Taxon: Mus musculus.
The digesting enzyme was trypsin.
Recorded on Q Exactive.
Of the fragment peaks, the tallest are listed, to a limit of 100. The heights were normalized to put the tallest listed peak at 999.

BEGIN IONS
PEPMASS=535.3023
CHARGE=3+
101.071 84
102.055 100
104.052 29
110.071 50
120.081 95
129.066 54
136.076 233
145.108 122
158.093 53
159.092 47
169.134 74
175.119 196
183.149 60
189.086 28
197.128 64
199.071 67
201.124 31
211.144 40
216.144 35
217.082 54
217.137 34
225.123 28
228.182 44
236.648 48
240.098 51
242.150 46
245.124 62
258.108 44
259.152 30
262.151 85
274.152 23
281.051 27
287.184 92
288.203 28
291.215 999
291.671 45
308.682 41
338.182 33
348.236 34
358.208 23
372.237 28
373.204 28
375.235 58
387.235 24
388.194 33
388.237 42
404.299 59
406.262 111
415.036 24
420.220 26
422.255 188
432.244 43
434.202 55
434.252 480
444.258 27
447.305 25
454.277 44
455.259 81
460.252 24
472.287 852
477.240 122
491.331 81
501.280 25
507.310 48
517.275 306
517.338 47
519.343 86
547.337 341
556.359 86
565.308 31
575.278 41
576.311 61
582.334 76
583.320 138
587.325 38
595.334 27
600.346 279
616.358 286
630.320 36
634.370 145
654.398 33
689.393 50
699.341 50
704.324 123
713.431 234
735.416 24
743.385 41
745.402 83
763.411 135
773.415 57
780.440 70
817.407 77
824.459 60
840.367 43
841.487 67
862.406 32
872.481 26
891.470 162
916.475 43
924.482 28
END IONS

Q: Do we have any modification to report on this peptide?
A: Yes, this peptide has an iTRAQ 4-plex tag on the N-terminus.

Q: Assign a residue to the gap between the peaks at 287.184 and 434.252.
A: Here the gap is 147.068, a match for phenylalanine (F) with its residue mass of 147.068.

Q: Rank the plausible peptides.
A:
  [+144.1021]-AAFLSEQLQPLSR [0.99]

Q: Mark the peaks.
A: imm Q = 101.07 | imm E = 102.06 | imm F = 120.08 | intact tag = 145.11 | y1-NH3 = 158.09 | y1 = 175.12 | int(PL-CO) = 183.15 | int(SE-CO) = 189.09 | int(SE-H2O) = 199.07 | int(LS) = 201.12 | int(PL) = 211.14 | b1 = 216.14 | int(SE) = 217.08 | y4²⁺ = 236.65 | int(EQ-H2O) = 240.10 | int(QL) = 242.15 | y2-NH3 = 245.12 | int(EQ) = 258.11 | y2 = 262.15 | b2 = 287.18 | y5-H2O²⁺ = 291.67 | y3-NH3 = 358.21 | y3 = 375.24 | b3 = 434.25 | y4-H2O = 454.28 | y4-NH3 = 455.26 | y4 = 472.29 | a4 = 519.34 | b4 = 547.34 | y5-H2O = 582.33 | y5-NH3 = 583.32 | y5 = 600.35 | b5-H2O = 616.36 | b5 = 634.37 | y6 = 713.43 | a6 = 735.42 | b6-H2O = 745.40 | b6 = 763.41 | y7-NH3 = 824.46 | y7 = 841.49 | b7 = 891.47

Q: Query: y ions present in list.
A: y1, y2, y3, y4, y5, y6 and y7.

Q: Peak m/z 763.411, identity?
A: The peak at m/z 763.411 is the ion b6, which here means the first 6 residues (AAFLSE), charge 1+.